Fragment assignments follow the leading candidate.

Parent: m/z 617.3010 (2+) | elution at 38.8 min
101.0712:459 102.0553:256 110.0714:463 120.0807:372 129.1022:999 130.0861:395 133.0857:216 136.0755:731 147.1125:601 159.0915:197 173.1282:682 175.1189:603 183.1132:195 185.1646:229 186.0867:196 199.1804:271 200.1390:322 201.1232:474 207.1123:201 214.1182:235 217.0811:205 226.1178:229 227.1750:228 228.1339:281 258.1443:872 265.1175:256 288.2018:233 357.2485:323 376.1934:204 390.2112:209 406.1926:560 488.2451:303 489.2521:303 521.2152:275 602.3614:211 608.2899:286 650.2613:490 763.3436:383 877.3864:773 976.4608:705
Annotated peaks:
102.0553: imm(E)
129.1022: y1-H2O
130.0861: y1-NH3
147.1125: y1
258.1443: b3
406.1926: y4
521.2152: y5
608.2899: precursor-H2O^2
650.2613: y6
763.3436: y7
877.3864: y8
976.4608: y9
Likeliest peptide: SGIVNIEDSGDK [0.99]
Modified residues: none | Elemental formula: C50H84N14O22 | Monoisotopic mass: 1232.5885 Da | Precursor mass error: -0.8 ppm | Intensity explained: 43% | Backbone bonds with an ion: 7 of 11 | Protein: Csl4 (Csl4, Q9VKJ4) | Location: 42-53

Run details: The sample comes from Drosophila melanogaster. The peptides come from proteins digested with trypsin. Fragmentation: HCD; instrument: Q Exactive.